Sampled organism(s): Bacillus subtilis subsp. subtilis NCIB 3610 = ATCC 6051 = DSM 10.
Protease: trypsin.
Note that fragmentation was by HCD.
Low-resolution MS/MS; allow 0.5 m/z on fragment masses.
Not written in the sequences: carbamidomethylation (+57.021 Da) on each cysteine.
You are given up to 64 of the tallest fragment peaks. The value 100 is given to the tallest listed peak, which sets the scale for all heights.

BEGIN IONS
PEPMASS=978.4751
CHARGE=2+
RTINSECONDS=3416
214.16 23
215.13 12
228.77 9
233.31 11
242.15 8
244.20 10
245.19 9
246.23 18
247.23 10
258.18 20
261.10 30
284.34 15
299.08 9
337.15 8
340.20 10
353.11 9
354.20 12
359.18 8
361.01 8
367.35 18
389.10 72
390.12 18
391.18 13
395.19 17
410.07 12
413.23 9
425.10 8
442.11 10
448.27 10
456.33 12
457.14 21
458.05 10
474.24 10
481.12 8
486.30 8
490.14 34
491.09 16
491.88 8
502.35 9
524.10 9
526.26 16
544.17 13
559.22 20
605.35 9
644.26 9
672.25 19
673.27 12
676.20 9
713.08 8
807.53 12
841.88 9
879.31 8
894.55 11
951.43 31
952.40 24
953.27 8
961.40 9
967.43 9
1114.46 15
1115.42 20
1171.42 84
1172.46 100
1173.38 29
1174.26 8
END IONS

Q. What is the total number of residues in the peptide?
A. Its length is 18 residues.

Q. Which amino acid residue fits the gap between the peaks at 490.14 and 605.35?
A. Between the peaks lies a gap of 115.21, matching aspartate (D), for which the residue mass is 115.03.

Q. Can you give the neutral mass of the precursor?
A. The m/z less the proton mass (1.00728), all multiplied by 2, is 1954.936 Da.

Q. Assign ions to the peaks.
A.
246.23 → y2 +AR
359.18 → y3 +I
490.14 → y4 +M
605.35 → y5 +D
676.20 → y6 +A
951.43 → y9 +GSM
1114.46 → y10 +Y
1171.42 → y11 +G
261.10 → b2 +ME
389.10 → b3 +Q
559.22 → b5 +IG
672.25 → b6 +L
361.01 → a3
474.24 → a4
644.26 → a6
390.12 → b3 M+1

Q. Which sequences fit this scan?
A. MEQIGLIGYGSMADMIAR
Estimated confidence: very high, 99%

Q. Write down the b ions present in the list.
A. b2, b3, b5 and b6.

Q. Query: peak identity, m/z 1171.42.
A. The peak at m/z 1171.42 is the ion y11, which here means the last 11 residues (GYGSMADMIAR), charge 1+.

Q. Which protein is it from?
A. Pyrroline-5-carboxylate reductase 3 (proG, Q00777), residues 1 to 18.